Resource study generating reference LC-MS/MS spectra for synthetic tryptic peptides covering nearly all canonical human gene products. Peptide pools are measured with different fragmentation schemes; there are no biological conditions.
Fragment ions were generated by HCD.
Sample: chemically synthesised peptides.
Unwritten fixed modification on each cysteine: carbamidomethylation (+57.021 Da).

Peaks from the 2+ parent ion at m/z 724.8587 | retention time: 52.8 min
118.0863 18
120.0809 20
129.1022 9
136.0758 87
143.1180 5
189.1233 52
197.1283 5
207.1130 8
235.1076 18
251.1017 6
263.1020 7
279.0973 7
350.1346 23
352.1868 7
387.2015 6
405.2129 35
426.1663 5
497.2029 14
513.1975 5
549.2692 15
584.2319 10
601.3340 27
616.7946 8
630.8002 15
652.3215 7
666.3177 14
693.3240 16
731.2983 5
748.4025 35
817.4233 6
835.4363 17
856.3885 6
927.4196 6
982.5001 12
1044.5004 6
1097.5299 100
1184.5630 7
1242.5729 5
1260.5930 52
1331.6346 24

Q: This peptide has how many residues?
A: 12 residues.

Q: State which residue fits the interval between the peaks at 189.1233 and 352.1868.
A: Observed 163.0635, residue mass 163.0633, matched to tyrosine (Y).

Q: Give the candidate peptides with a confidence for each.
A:
1. KFEPVFSFDYAV - very strong

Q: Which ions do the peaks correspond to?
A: 1097.53 [b9], 136.08 [Y immonium], 189.12 [y2], 1260.59 [b10], 405.21 [b3], 748.40 [b6], 601.33 [b5], 1331.63 [b11], 350.13 [SFD internal], 120.08 [F immonium], 118.09 [y1], 235.11 [FS internal], 835.44 [b7], 693.32 [PVFSFD internal], 630.80 [b10²⁺], 549.27 [b9²⁺], 497.20 [FSFD internal], 666.32 [b11²⁺], 982.50 [b8], 207.11 [FS-CO internal], 279.10 [DY internal], 352.19 [y3], 263.10 [FD internal], 1044.50 [y9], 387.20 [b3-H2O], 817.42 [b7-H2O], 251.10 [DY-CO internal], 197.13 [PV internal], 1242.57 [b10-H2O], 513.20 [SFDY internal], 426.17 [FDY internal]

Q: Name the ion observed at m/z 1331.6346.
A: The annotation at m/z 1331.6346 is b11, which stands for the first 11 residues (KFEPVFSFDYA), charge 1+.

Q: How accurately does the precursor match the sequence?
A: Theoretical m/z 724.8585; mass error +0.3 ppm.

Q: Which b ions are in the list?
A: b3, b5, b6, b7, b8, b9, b10 and b11.

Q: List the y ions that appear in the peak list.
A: y1, y2, y3 and y9.